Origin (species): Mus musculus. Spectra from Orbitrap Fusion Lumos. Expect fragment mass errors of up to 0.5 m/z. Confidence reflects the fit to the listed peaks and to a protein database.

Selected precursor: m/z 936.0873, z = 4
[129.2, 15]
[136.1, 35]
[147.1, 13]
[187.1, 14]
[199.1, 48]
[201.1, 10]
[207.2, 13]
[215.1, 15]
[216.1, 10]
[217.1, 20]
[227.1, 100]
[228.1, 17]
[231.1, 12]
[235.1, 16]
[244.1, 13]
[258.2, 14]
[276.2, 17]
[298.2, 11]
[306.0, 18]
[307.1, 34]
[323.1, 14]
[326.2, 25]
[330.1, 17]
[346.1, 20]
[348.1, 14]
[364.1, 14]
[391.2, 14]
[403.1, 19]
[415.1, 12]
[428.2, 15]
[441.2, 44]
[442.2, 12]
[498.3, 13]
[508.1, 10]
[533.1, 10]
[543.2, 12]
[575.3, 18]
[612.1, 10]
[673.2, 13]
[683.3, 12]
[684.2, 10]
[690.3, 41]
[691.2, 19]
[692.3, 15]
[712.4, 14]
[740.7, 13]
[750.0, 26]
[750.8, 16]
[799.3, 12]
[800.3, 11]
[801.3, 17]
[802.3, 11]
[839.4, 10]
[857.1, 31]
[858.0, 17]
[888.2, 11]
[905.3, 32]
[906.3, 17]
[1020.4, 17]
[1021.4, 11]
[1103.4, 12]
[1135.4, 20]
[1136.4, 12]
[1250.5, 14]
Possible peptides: no peptide assigned
Observed mass: 3740.320 Da